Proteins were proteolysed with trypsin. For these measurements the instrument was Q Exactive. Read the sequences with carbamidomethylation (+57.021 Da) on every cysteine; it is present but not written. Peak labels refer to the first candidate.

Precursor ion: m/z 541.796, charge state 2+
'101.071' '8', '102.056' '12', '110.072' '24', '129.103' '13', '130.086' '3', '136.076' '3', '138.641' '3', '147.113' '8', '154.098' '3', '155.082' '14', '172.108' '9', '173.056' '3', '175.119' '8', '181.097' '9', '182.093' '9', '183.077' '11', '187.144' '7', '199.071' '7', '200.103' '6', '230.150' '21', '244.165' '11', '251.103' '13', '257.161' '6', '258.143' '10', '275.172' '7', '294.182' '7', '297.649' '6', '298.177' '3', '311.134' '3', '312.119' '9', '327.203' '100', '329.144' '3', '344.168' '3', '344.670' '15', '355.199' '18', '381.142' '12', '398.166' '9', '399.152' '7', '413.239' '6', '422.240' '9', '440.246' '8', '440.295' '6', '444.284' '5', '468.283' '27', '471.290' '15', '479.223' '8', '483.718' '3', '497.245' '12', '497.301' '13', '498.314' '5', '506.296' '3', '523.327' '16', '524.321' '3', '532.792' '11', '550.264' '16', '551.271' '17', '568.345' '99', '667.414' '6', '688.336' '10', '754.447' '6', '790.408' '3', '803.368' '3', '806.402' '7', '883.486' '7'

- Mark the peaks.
  101.071 a1, 102.056 immonium E, 129.103 y1-H2O, 130.086 y1-NH3, 147.113 y1, 172.108 a2, 182.093 b2-H2O, 183.077 b2-NH3, 200.103 b2, 257.161 y2-H2O, 258.143 y2-NH3, 275.172 y2, 294.182 int VPP, 311.134 b3-H2O, 312.119 b3-NH3, 329.144 b3, 398.166 b4-H2O, 399.152 b4-NH3, 422.240 int PPVQ, 471.290 y4, 532.792 parent-H2O++, 568.345 y5, 667.414 y6, 754.447 y7, 790.408 b8-H2O, 883.486 y8

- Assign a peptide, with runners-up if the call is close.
  QAESVPPVQK
Match confidence: very high
Runners-up: none

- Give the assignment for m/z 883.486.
  The peak at m/z 883.486 belongs to y8, i.e. the last 8 residues (ESVPPVQK), charge 1+.